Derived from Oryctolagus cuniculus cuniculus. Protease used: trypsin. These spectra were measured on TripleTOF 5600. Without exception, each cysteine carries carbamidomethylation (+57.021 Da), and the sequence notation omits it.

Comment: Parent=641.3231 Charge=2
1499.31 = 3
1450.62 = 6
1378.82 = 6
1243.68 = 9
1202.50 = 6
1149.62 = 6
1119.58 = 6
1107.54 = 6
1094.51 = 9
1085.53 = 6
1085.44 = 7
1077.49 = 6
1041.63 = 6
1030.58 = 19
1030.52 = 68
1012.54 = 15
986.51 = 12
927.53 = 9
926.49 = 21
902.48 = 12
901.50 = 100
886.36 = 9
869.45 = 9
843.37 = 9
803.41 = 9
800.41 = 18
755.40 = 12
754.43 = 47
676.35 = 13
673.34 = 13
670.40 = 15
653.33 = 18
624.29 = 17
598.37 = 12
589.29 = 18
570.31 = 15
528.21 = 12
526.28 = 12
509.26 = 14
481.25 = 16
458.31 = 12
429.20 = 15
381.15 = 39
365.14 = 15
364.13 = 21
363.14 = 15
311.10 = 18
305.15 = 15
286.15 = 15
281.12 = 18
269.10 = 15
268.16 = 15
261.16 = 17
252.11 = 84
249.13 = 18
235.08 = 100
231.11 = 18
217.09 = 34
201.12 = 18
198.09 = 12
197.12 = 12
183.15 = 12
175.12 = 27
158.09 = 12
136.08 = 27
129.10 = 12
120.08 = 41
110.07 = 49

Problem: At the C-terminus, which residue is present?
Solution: Arginine, written R.

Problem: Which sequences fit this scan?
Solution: NHEFIATFFR (prob. 99%)

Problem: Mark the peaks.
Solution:
110.07,imm(H)
120.08,imm(F)
158.09,y1-NH3
175.12,y1
235.08,b2-NH3
249.13,int(TF)
252.11,b2
261.16,int(FI)
305.15,y2-NH3
363.14,b3-H2O
364.13,b3-NH3
381.15,b3
570.31,y4
754.43,y6
901.50,y7
1012.54,y8-H2O
1030.52,y8
1107.54,b9